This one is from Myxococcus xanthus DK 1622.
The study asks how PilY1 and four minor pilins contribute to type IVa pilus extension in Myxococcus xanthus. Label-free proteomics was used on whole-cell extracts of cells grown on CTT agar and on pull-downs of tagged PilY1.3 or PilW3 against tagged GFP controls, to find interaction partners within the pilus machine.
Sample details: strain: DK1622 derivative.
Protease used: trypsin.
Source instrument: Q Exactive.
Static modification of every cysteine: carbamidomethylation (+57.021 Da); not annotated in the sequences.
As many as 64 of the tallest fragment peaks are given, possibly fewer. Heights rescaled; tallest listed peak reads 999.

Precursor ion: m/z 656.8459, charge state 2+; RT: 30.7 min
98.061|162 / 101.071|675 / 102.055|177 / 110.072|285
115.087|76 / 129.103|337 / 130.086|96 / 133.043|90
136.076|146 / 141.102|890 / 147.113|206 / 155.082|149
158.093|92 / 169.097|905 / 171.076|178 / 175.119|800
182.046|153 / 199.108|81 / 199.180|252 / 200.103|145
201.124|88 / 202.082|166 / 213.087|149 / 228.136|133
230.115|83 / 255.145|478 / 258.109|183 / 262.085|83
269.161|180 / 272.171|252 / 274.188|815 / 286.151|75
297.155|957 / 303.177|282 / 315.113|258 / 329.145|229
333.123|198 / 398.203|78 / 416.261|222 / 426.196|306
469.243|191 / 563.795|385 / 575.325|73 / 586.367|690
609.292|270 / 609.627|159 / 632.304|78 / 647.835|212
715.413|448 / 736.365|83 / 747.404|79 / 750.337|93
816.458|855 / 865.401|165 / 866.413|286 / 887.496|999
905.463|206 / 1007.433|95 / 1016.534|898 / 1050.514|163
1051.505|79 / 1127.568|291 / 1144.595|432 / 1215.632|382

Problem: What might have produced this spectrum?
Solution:
  PAQEATEGLIQR - 0.99

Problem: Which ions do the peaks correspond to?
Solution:
ion	m/z
imm Q	101.071
imm E	102.055
a2	141.102
y1-17	158.093
b2	169.097
y1	175.119
int. AQ	200.103
int. QE-28	230.115
int. QE	258.109
a3	269.161
y2-17	286.151
b3	297.155
y2	303.177
int. AQE	329.145
a4	398.203
y3	416.261
b4	426.196
y10-18(2+)	563.795
y5	586.367
precursor-18(2+)	647.835
y6	715.413
y7	816.458
y8	887.496
y9	1016.534
y10-17	1127.568
y10	1144.595
y11	1215.632

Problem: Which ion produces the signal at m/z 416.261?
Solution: You are looking at y3 at m/z 416.261, which corresponds to the last 3 residues (IQR), charge 1+.